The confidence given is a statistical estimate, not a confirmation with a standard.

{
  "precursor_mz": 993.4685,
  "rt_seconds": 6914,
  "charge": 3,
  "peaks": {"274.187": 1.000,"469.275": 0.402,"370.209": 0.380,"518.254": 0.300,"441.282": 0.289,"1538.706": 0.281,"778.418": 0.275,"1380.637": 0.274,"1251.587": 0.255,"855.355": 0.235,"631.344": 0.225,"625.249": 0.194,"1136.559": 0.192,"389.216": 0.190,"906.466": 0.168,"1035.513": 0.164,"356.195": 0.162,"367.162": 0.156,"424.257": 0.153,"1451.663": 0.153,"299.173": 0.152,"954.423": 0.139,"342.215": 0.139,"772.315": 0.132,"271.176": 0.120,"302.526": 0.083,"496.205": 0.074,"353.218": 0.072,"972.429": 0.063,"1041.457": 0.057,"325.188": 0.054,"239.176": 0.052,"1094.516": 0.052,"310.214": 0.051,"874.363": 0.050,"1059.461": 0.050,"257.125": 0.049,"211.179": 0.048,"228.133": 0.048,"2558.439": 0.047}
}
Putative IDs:
  AVAGGLPGPDEEFTVSAEDTEQFIEDVR: secure
Modifications: none; Calculated mass: 2977.3829 Da; Mass error: +0.3 ppm; Intensity explained: 73%; Backbone bonds with an ion: 15 of 27; Observed mass: 2977.384 Da; Order not fixed by the main ion series: A1-G4, P7-V15, V27-R28
Peak annotations: y2 = 274.187, b6 = 469.275, y4 = 518.254, a6 = 441.282, y13 = 1538.706, y6 = 778.418, y11 = 1380.637, y10 = 1251.587, y5 = 631.344, int PGPDEE = 625.249, y9 = 1136.559, y3 = 389.216, y7 = 906.466, y8 = 1035.513, b5 = 356.195, int PGPD = 367.162, y12 = 1451.663, b4 = 299.173, a4 = 271.176, int PGPDE = 496.205, int GGLP = 325.188, int VAG = 228.133

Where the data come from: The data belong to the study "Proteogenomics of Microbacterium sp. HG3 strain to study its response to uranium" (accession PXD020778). The analysed material came from Microbacterium sp. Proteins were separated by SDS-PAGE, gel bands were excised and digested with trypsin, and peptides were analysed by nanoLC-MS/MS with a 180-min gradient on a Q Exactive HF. Sample conditions: strain: HG3. Proteins were subjected to digestion with trypsin. Data acquired on Q Exactive HF.